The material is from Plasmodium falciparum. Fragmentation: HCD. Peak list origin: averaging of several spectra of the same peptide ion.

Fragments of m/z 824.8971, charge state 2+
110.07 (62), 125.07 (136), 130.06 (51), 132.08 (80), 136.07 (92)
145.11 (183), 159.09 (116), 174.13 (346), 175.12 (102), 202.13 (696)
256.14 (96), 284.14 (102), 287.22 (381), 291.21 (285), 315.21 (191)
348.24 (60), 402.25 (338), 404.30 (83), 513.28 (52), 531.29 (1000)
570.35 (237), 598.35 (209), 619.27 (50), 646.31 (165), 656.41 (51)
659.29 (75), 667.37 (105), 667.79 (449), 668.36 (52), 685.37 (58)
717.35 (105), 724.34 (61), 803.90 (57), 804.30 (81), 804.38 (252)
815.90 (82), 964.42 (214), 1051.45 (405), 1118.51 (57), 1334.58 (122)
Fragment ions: y1 = 175.12, y3 = 402.25, y4 = 531.29, y5 = 646.31, y6 = 717.35, y7 = 804.38, y8 = 964.42, y9 = 1051.45, y10++ = 619.27, y11 = 1334.58, y11++ = 667.79, y12++ = 724.34, b1 = 202.13, b2 = 315.21, b4 = 598.35, b5 = 685.37, b9 = 1118.51, y4-H2O = 513.28, b5-H2O = 667.37, a1 = 174.13, a2 = 287.22, a4 = 570.35, precursor-H2O++ = 815.90, int PW-CO = 256.14, int PW = 284.14, W immonium = 159.09, whole tag = 145.11, b5-H2O isotope = 668.36
Top hit: (itraq4)-GLPWSC(cam)SADEVQR [99%]
Formula: C67[13C]3H109N20[15N]O23S
Matched intensity: 85%